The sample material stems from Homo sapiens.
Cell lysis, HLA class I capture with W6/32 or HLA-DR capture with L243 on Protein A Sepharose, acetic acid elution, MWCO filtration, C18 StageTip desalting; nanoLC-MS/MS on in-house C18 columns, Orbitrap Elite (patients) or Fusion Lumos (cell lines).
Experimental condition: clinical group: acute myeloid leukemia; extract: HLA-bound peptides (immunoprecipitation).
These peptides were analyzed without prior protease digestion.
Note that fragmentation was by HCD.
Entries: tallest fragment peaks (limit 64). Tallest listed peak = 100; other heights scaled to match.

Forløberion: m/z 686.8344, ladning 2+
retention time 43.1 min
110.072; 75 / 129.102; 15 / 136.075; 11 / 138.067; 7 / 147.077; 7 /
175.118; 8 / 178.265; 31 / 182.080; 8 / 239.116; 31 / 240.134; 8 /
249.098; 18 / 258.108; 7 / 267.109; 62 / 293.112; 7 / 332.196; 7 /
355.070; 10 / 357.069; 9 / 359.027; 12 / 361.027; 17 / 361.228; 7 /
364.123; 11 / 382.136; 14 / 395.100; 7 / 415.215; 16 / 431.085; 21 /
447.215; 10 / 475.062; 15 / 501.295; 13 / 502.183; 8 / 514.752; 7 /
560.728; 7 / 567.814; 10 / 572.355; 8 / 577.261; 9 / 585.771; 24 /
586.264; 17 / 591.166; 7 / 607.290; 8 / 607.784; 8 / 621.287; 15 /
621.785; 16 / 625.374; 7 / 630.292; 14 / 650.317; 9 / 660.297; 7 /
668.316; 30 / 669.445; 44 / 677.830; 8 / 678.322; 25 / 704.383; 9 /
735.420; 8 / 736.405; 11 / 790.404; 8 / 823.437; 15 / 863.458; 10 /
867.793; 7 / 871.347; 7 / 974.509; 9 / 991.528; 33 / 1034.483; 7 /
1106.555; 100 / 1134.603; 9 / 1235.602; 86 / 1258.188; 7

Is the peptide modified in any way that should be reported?
No, there is none to report.

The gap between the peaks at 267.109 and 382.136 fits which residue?
The difference is 115.027, which corresponds to aspartate (D), residue mass 115.027.

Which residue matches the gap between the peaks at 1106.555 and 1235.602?
That is a gap of 129.047, so it matches glutamate (E) (residue mass 129.043).

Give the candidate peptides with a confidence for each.
HEDQQVRYNAL, very strong

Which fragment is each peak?
| m/z | ion |
|---|---|
| 110.072 | Imm-H |
| 136.075 | Imm-Y |
| 239.116 | a2 |
| 249.098 | b2-H2O |
| 267.109 | b2 |
| 364.123 | b3-H2O |
| 382.136 | b3 |
| 447.215 | b7 2+ |
| 577.261 | b9-NH3 2+ |
| 585.771 | b9 2+ |
| 621.287 | b10 2+ |
| 621.785 | b10 2+ M+1 |
| 677.830 | prec-H2O 2+ |
| 678.322 | prec-NH3 2+ |
| 735.420 | y6 |
| 863.458 | y7 |
| 974.509 | y8-NH3 |
| 991.528 | y8 |
| 1106.555 | y9 |
| 1235.602 | y10 |

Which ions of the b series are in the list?
b2, b3, b7, b9 and b10.

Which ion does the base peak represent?
mz=1106.555; ion=y9; description=the last 9 residues (DQQVRYNAL), charge 1+